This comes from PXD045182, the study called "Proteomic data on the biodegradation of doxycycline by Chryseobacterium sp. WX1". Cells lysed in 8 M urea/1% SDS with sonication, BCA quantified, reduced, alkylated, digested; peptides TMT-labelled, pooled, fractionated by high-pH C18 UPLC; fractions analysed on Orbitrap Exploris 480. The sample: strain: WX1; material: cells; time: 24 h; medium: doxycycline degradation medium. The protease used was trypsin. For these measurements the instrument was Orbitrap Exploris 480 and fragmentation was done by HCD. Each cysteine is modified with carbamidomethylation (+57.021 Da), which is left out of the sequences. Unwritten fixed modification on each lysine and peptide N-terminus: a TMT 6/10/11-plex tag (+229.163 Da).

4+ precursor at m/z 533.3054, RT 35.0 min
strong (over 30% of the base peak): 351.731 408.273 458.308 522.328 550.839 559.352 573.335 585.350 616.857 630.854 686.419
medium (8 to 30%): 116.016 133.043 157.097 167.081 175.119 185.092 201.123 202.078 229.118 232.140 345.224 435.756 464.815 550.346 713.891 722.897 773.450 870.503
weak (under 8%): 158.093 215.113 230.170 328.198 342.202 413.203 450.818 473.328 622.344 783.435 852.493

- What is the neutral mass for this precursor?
  2129.192 Da = 4 × (m/z − 1.00728).

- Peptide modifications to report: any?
  Nope.

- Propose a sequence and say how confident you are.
    KDIIDGCPSIDIIGR	99%

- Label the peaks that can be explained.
  133.043	immonium C(cam)
157.097	internal-PS-CO
158.093	y1-NH3
167.081	internal-PS-H2O
175.119	y1
185.092	internal-PS
201.123	internal-SI
215.113	y2-NH3
229.118	internal-DI
230.170	whole tag
232.140	y2
328.198	y3-NH3
342.202	internal-DII
345.224	y3
351.731	b2^2
408.273	b3^2
413.203	internal-PSID
435.756	y8^2
458.308	y4
464.815	b4^2
522.328	b5^2
550.839	b6^2
573.335	y5
622.344	b7-NH3^2
630.854	b7^2
686.419	y6
713.891	b9-H2O^2
722.897	b9^2
773.450	y7
852.493	y8-H2O
870.503	y8